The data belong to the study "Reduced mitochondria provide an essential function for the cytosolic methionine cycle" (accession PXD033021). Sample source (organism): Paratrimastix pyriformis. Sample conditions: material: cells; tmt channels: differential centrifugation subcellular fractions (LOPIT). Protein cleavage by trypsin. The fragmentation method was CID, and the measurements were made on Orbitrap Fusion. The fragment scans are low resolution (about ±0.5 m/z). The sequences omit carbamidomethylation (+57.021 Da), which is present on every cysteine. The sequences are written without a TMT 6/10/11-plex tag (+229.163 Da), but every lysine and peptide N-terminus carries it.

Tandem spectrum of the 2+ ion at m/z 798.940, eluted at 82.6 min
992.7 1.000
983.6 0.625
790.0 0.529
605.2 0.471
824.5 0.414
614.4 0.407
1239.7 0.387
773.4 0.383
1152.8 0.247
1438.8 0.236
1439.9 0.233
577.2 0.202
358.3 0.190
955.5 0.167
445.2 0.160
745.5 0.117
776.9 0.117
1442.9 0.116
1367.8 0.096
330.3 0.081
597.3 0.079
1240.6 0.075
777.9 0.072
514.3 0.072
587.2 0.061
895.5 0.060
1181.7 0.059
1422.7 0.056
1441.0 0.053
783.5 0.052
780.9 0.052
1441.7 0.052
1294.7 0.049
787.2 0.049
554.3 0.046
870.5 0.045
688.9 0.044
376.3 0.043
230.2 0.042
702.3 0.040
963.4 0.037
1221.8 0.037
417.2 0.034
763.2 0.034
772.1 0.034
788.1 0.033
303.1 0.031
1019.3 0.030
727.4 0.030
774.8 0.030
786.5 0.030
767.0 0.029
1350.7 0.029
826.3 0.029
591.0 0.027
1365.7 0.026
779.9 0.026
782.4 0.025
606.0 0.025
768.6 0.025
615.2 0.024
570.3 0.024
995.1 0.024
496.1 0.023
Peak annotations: 303.1: y3 +AGR; 614.4: y6 +PTI; 727.4: y7 +I; 824.5: y8 +P; 895.5: y9 +A; 992.7: y10 +P; 1152.8: y11 +C; 1239.7: y12 +S; 358.3: b1 +Q; 445.2: b2 +S; 605.2: b3 +C; 702.3: b4 +P; 773.4: b5 +A; 870.5: b6 +P; 983.6: b7 +I; 1181.7: b9 +PT; 1294.7: b10 +I; 1365.7: b11 +A; 1422.7: b12 +G; 597.3: y6-17; 1221.8: y12-18; 587.2: b3-18; 330.3: a1; 417.2: a2; 745.5: a5; 955.5: a7; 577.2: a3 or y11^2; 790.0: prec-18^2; 606.0: b3 13C; 615.2: y6 13C; 1240.6: y12 13C
ID: QSCPAPIPTIAGR, probability 99%
Monoisotopic mass: 1595.8657 Da | Intensity explained: 77% | Bond coverage: 11 of 12 | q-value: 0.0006 | Precursor neutral mass: 1595.865 Da